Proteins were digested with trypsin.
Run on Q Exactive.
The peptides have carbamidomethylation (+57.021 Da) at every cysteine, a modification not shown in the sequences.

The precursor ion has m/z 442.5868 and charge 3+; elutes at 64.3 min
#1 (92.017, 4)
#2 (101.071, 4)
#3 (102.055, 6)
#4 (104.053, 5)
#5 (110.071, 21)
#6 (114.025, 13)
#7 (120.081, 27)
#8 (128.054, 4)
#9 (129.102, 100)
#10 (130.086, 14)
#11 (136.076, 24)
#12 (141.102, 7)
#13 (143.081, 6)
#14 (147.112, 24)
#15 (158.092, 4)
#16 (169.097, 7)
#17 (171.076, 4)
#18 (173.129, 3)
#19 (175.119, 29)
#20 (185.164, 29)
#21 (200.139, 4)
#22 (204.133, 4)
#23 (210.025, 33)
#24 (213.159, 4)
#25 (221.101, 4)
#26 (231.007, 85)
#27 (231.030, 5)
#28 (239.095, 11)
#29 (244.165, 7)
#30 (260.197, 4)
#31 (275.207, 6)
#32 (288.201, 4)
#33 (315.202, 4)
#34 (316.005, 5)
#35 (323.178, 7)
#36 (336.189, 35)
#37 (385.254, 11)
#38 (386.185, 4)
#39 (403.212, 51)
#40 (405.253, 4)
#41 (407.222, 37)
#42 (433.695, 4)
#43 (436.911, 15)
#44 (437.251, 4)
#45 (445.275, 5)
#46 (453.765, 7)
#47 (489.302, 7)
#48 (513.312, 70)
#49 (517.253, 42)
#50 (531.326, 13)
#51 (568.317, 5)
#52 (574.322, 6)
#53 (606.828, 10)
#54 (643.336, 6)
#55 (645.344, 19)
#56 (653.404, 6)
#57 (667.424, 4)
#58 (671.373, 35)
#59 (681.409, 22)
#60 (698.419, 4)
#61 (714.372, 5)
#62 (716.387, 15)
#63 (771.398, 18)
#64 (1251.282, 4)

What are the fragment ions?
175.119 -> y1 +R | 403.212 -> y3 +PM | 517.253 -> y4 +N | 645.344 -> y5 +K | 323.178 -> y5++ | 716.387 -> y6 +A | 407.222 -> y7++ +P | 606.828 -> y10++ +KRD | 513.312 -> b4 | 681.409 -> b6 +PA | 405.253 -> b7++ +K | 158.092 -> y1-NH3 | 386.185 -> y3-NH3 | 453.765 -> b8-NH3++ | 653.404 -> a6 | 436.911 -> prec-NH3+++ | 104.053 -> immonium M

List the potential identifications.
IKRDPAKNPMR (prob. 99%)

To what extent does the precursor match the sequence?
The theoretical value, m/z 442.5872, yields a relative error of -0.9 ppm.

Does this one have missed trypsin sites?
3 missed: after K2, R3 and K7.